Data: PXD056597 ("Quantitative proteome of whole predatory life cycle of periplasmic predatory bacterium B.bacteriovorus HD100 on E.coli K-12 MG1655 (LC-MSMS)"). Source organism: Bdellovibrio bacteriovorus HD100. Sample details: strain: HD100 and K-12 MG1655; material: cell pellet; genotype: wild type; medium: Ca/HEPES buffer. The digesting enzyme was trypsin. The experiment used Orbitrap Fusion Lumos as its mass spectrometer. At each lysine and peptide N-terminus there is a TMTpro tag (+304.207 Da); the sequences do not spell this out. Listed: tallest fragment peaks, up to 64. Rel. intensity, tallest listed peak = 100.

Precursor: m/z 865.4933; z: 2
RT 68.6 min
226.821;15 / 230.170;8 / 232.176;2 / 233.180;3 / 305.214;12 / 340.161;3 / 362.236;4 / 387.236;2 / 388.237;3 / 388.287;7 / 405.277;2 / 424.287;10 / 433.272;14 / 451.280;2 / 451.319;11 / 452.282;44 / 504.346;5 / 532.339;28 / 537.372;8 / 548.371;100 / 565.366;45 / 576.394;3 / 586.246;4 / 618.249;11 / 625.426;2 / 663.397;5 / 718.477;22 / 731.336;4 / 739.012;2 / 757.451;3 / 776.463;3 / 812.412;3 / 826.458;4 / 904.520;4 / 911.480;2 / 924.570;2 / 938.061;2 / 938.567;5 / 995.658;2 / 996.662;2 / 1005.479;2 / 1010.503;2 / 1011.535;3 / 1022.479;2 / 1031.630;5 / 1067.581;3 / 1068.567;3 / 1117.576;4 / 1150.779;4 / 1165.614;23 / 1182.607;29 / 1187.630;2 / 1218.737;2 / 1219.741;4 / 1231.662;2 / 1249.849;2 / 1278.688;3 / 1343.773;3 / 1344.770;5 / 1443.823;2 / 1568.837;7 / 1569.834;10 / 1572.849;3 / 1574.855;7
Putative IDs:
#1 FLPGGQYDPK [0.99]
Modifications: only the fixed ones
Elemental formula: C69[13C]14H126N14[15N]4O21
Share of listed intensity explained: 59%
Backbone bonds with an ion: 9 of 9
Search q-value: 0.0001
Peaks accounted for:
451.32  y1
548.37  y2
663.40  y3
826.46  y4
1011.54  y6
1068.57  y7
1165.61  y8
1278.69  y9
452.28  b1
565.37  b2
776.46  b5
904.52  b6
1067.58  b7
1182.61  b8
424.29  a1
537.37  a2
340.16  int(PGGQ)
618.25  int(PGGQYD)
305.21  intact tag